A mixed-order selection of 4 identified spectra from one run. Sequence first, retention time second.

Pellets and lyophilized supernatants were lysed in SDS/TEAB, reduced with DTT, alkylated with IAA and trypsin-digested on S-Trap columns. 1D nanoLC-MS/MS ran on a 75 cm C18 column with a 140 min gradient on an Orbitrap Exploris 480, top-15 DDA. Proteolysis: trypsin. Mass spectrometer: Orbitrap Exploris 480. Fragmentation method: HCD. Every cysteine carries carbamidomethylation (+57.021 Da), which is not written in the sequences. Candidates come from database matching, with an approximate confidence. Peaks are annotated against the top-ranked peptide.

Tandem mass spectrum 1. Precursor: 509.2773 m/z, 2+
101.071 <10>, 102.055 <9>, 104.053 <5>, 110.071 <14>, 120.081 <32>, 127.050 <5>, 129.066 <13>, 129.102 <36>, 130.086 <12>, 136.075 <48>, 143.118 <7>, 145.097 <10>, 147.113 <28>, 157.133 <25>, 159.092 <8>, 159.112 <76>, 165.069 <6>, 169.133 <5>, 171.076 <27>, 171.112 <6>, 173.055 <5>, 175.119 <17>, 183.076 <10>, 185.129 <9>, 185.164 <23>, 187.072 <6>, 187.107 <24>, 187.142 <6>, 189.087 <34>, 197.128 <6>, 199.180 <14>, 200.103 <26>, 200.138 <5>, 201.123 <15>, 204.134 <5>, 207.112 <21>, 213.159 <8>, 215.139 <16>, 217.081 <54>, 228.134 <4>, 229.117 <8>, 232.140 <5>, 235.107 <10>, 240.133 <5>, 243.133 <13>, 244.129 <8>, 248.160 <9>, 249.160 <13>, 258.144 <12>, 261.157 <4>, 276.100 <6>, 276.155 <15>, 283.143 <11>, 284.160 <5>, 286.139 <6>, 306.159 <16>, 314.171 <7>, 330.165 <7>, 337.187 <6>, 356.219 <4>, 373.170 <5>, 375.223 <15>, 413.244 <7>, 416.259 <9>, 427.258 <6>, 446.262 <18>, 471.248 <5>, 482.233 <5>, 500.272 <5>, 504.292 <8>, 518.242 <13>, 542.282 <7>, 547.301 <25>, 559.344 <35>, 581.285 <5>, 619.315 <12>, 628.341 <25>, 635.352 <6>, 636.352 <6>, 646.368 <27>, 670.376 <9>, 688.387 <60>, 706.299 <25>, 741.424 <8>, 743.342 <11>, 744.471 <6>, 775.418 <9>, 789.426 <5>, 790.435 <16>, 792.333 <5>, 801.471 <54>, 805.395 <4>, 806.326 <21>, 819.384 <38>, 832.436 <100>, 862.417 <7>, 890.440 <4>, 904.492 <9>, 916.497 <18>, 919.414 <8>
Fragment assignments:
Imm-E 102.055
y1-H2O 129.102
y1-NH3 130.086
y1 147.113
a2 189.087
b2 217.081
y2-H2O 258.144
y2 276.155
internal ELA 314.171
b3 330.165
internal IEL 356.219
y3 375.223
y4 446.262
internal DIEL 471.248
precursor-H2O++ 500.272
y5 559.344
y6-H2O 670.376
y6 688.387
y7 801.471
y8 916.497
Rank 1: TDIELAVEK
Confidence: 0.99
Retention time: 56.7 min

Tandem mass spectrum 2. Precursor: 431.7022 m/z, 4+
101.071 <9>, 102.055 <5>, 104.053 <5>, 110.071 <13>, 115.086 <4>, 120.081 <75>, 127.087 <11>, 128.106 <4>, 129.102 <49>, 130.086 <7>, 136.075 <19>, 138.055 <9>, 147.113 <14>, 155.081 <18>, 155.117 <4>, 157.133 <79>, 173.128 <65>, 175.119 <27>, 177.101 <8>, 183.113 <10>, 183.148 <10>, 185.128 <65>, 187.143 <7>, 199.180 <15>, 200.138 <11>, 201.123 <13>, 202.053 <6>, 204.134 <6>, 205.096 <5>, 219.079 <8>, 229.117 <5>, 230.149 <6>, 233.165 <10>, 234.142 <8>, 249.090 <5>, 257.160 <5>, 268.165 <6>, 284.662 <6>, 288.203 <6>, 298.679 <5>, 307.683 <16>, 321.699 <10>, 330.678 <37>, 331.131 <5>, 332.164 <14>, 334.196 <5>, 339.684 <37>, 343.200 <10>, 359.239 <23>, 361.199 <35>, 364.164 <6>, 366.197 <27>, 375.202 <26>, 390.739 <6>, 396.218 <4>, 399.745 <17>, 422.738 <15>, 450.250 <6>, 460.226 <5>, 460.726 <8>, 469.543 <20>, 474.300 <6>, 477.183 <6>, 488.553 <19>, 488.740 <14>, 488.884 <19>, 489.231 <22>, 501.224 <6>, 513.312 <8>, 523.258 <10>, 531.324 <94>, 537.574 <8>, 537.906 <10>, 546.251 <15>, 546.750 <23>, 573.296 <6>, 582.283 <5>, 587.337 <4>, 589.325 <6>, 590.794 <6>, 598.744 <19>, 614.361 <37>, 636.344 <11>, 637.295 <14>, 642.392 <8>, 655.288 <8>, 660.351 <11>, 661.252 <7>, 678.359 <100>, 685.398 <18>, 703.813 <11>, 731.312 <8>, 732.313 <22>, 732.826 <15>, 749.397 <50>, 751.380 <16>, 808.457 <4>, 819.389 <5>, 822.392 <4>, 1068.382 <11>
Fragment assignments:
Imm-E 102.055
Imm-H 110.071
Imm-F 120.081
y1-H2O 129.102
y1-NH3 130.086
Imm-Y 136.075
y1 147.113
y2 204.134
a2 233.165
y5++ 331.131
y3 364.164
y11+++ 469.543
y7++ 477.183
y12+++ 488.553
y12+++ isotope 488.884
y4 501.224
y13+++ 537.574
y13+++ isotope 537.906
y9++ 598.744
y10++ 655.288
y5 661.252
y11++ 703.813
y8 1068.382
Rank 1: IFGPIKDYECHCGK
Confidence: 0.99
Retention time: 49.1 min

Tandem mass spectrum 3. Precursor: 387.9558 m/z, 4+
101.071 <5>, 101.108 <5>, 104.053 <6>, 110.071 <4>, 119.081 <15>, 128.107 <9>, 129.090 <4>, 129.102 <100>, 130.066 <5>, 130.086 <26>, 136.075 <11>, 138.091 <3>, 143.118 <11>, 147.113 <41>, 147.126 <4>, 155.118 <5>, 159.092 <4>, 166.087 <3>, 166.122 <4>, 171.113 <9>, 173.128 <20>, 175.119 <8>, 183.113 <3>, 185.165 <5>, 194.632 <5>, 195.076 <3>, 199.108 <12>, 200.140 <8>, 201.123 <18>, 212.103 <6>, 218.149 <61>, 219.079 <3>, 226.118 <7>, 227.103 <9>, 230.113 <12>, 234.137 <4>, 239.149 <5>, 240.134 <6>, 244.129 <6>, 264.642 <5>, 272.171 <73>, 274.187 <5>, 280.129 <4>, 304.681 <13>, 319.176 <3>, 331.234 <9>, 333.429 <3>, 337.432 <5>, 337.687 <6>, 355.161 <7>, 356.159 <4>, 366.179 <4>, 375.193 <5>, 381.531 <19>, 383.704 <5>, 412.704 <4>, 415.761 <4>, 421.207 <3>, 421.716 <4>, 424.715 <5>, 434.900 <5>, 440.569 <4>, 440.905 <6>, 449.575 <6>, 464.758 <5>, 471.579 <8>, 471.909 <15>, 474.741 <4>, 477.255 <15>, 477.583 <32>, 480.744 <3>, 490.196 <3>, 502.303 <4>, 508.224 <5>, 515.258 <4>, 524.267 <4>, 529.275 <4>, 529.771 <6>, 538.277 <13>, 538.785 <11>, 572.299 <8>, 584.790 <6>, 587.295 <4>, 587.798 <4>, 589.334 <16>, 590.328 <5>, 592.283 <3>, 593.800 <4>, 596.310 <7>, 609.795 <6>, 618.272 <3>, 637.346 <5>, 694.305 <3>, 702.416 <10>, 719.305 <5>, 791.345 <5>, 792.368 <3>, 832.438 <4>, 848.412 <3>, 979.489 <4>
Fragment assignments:
Imm-Q 101.071
Imm-K 101.108
Imm-M 104.053
y1-H2O 129.102
y1-NH3 130.086
y1 147.113
y3++ 166.122
y4++ 194.632
y2-H2O 200.140
y2-NH3 201.123
b2-H2O 212.103
y2 218.149
b2 230.113
y3 331.234
precursor-NH3++++ 383.704
y8++ 415.761
y12+++ 440.569
y9-NH3++ 464.758
b8++ 480.744
internal KDMD 490.196
y5 502.303
b9-H2O++ 515.258
b9++ 524.267
y10++ 538.785
y6-NH3 572.299
y11-H2O++ 587.295
y11-NH3++ 587.798
y6 589.334
y11++ 596.310
b11++ 609.795
y7 702.416
b6 719.305
Rank 1: TQKDMDKLSNGLAK
Confidence: 0.99
Retention time: 39.1 min

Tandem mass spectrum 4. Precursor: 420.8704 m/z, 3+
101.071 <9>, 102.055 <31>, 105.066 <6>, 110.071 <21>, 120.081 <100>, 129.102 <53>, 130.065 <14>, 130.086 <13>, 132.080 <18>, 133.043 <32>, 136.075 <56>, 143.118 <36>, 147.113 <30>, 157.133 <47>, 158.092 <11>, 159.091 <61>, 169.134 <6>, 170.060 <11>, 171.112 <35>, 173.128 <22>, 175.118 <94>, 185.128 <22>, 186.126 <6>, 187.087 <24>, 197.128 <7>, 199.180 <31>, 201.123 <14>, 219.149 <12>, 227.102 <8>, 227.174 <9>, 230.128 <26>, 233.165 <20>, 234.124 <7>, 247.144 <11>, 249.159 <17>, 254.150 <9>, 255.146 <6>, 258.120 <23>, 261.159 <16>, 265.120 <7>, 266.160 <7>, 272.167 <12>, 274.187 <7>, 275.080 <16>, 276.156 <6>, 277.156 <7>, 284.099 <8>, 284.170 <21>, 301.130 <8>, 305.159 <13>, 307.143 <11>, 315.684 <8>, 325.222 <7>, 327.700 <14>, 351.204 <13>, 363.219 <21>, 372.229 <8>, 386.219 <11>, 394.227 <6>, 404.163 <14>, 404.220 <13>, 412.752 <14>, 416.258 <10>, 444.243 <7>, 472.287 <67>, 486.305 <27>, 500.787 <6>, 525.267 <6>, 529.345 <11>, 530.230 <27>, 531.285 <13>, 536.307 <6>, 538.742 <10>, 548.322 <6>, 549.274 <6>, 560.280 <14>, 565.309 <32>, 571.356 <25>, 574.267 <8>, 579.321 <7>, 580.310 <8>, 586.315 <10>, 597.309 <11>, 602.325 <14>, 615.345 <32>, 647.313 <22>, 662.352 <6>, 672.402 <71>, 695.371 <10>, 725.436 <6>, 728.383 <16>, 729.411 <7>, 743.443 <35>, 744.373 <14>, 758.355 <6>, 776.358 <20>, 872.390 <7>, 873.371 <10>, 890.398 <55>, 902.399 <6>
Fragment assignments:
Imm-E 102.055
Imm-H 110.071
Imm-F 120.081
y1-H2O 129.102
y1-NH3 130.086
y1 147.113
a2 157.133
Imm-W 159.091
b2 185.128
y2-H2O 266.160
y2 284.170
y8-NH3++ 530.230
y8++ 538.742
y4 560.280
y5 647.313
y6 776.358
y7-H2O 872.390
y7-NH3 873.371
y7 890.398
Rank 1: LAWNESFEHK
Confidence: 0.99
Retention time: 52.5 min